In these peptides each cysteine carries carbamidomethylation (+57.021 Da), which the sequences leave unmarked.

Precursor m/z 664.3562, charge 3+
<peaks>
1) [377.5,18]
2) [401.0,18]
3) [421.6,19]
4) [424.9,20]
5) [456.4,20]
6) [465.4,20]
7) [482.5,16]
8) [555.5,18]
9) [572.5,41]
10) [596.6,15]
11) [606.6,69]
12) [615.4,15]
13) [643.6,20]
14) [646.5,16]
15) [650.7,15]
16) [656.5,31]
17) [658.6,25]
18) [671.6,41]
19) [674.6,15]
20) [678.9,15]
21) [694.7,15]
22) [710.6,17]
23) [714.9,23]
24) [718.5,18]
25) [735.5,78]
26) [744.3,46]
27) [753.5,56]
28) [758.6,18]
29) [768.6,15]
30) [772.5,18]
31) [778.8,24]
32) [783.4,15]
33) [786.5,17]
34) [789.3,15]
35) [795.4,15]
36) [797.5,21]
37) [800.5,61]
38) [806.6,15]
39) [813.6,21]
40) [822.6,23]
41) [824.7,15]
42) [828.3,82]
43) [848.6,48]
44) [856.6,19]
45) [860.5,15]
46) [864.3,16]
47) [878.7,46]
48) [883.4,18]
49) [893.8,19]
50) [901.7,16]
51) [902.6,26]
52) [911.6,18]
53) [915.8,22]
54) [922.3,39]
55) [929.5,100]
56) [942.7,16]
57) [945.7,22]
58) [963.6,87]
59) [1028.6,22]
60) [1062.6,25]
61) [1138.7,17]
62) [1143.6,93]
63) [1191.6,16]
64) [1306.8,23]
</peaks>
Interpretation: TSGRVAVEEVDLEGKFVR
Match confidence: 99%
Molecular formula: C86H143N25O29
Calculated mass: 1990.0484 Da
Intensity explained: 50%
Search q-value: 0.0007
Precursor neutral mass: 1990.047 Da
Order not shown by the fragments: T1-R4, V5-A6, G14-R18
What each peak is: b8^2 at 401.0; y7^2 at 424.9; b9-H2O^2 at 456.4; b9^2 at 465.4; y8^2 at 482.5; b11^2 or b6 at 572.5; y10^2 at 596.6; y5 at 606.6; p-H2O^3 at 658.6; b7 at 671.6; y12^2 at 710.6; y6 at 735.5; a8 at 772.5; y14^2 at 795.4; b8 at 800.5; y7 at 848.6; b9-H2O at 911.6; b9 at 929.5; y17^2 or y8-H2O at 945.7; y8 at 963.6; b10 at 1028.6; y9 at 1062.6; b11 at 1143.6; y10 at 1191.6

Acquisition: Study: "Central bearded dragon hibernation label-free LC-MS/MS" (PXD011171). The sample comes from Pogona vitticeps. The peptides come from proteins digested with trypsin. Instrument = Orbitrap Fusion Lumos. Fragment masses are of low resolution, good to about 0.5 m/z.